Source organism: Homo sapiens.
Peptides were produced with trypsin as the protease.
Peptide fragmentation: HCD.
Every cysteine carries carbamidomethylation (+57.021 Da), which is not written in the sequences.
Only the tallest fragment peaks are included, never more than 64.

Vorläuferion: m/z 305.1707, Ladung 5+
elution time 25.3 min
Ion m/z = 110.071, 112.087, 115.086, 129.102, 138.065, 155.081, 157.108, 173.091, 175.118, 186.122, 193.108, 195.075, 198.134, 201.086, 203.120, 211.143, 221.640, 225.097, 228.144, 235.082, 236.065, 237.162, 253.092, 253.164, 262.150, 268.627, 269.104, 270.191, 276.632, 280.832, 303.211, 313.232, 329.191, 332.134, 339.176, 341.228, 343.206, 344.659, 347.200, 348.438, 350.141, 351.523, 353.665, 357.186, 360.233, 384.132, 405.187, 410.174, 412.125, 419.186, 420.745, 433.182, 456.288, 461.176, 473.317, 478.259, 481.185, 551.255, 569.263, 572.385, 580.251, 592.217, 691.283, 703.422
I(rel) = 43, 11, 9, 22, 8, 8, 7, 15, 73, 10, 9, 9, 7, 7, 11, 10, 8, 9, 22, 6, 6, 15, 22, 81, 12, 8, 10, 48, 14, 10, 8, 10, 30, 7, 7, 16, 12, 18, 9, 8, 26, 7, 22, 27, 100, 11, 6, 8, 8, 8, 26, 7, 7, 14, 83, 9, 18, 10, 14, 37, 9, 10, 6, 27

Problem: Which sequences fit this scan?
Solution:
1) LRAEPDHMVLGKR: very strong, 99%

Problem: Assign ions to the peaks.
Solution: 110.071 is imm H, 112.087 is imm R-NH3, 157.108 is y1-H2O+, 173.091 is AE-CO internal, 175.118 is y1+, 186.122 is GK internal, 201.086 is AE internal, 225.097 is DH-CO internal, 228.144 is RA internal, 237.162 is y4++, 253.092 is DH internal, 253.164 is b2-NH3+, 269.104 is HM internal, 270.191 is b2+, 280.832 is y7+++, 303.211 is y2+, 313.232 is a3+, 339.176 is RAE-H2O internal, 341.228 is b3+, 343.206 is y3-NH3+, 350.141 is PDH internal, 351.523 is y9+++, 357.186 is RAE internal, 360.233 is y3+, 384.132 is DHM internal, 420.745 is y7++, 456.288 is y4-NH3+, 473.317 is y4+, 478.259 is y8++, 481.185 is PDHM internal, 572.385 is y5+, 580.251 is PDHMV internal, 703.422 is y6+

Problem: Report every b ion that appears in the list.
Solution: b2 and b3.

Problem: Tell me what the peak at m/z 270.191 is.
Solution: Ion b2+ is the peak at m/z 270.191: the first 2 residues (LR), charge 1+.

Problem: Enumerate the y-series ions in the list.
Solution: y1, y2, y3, y4, y5, y6, y7, y8 and y9.